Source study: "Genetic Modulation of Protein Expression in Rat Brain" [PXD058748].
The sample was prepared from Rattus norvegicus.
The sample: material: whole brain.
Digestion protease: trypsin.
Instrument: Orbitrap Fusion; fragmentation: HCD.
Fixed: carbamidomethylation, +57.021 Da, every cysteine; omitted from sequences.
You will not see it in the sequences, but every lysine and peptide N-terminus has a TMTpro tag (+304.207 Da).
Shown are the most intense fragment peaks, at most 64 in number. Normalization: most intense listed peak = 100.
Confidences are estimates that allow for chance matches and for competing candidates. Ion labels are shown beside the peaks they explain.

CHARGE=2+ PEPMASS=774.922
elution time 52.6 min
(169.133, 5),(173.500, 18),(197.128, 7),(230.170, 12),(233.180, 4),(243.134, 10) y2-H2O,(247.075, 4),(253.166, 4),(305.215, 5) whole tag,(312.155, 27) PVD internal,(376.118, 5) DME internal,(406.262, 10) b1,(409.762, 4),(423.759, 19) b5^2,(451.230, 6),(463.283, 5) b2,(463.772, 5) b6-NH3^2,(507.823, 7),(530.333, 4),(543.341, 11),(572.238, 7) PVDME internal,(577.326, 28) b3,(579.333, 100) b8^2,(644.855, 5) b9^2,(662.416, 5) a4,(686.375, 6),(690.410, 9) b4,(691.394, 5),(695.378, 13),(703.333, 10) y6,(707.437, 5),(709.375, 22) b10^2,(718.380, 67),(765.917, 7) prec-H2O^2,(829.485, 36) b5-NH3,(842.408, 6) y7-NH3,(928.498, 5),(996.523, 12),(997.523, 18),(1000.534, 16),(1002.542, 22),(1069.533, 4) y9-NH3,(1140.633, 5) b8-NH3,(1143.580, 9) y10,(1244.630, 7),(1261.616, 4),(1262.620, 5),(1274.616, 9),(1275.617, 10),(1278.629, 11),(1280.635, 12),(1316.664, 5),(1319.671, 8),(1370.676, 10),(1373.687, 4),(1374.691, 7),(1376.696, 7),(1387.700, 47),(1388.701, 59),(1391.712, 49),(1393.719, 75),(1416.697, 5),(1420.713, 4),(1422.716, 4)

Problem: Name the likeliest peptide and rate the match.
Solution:
#1 TGNIRPVDMEI, probability 0.99